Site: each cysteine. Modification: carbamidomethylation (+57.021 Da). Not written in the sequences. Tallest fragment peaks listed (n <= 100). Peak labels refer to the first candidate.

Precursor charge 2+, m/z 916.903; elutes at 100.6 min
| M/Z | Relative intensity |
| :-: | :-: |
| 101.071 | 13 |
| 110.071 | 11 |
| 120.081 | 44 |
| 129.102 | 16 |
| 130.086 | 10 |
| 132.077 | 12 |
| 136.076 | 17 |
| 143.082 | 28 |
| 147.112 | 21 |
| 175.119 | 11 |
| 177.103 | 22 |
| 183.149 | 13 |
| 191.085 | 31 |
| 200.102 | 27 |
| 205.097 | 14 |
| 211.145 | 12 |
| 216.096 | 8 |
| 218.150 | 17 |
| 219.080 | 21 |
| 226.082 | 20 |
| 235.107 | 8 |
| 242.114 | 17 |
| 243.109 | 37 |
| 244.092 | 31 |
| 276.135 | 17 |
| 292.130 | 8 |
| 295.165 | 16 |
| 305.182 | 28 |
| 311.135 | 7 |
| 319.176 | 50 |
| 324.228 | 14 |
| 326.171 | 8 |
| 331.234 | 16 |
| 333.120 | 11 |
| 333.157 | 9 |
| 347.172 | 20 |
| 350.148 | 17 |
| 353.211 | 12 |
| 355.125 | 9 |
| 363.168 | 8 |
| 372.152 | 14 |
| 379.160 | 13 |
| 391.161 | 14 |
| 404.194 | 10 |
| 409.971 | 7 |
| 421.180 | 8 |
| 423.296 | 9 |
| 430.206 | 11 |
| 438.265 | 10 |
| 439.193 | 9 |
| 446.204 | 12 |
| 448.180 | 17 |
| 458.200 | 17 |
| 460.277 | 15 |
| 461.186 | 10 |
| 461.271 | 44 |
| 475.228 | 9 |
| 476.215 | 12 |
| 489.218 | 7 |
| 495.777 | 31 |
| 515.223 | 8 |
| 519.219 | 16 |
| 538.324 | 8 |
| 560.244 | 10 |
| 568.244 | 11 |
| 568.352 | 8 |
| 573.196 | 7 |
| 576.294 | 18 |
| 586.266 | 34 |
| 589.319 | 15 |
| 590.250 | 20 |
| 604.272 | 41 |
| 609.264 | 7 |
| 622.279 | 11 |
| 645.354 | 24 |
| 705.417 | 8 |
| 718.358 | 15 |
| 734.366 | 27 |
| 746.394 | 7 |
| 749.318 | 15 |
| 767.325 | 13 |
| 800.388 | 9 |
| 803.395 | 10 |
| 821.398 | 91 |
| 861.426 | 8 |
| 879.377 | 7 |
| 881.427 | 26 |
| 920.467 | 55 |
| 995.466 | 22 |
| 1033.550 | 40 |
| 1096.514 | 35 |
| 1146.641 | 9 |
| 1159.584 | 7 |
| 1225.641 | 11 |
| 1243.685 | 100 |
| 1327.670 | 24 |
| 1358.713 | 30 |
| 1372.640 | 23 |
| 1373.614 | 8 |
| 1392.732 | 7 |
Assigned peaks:
147.112,y1 +K
218.150,y2 +A
331.234,y3 +L
460.277,y4 +E
589.319,y5 +E
718.358,y6 +E
881.427,y7 +Y
995.466,y8 +N
1096.514,y9 +T
219.080,b2 +SM
333.120,b3 +N
461.186,b4 +Q
129.102,y1-H2O
130.086,y1-NH3
573.196,b5-NH3
191.085,a2
101.071,imm. Q
120.081,imm. F
136.076,imm. Y
Candidate peptides:
1) SMNQEFTNYEEELAK	99%
Mods: none
Molecular formula: C78H117N19O30S
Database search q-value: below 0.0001
Source protein: Laminin subunit beta-1 (DPMN_004230, A0A9D4RVI1)
Location: 1752-1766
Precursor neutral mass: 1831.791 Da
Order not shown by the fragments: S1-M2, E5-F6

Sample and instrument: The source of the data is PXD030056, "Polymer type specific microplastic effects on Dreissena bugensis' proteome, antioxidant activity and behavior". Material from Dreissena rostriformis bugensis was analysed. The sample: material: digestive gland. The proteins had been digested by trypsin. The mass spectrometer used for acquisition was Q Exactive HF-X.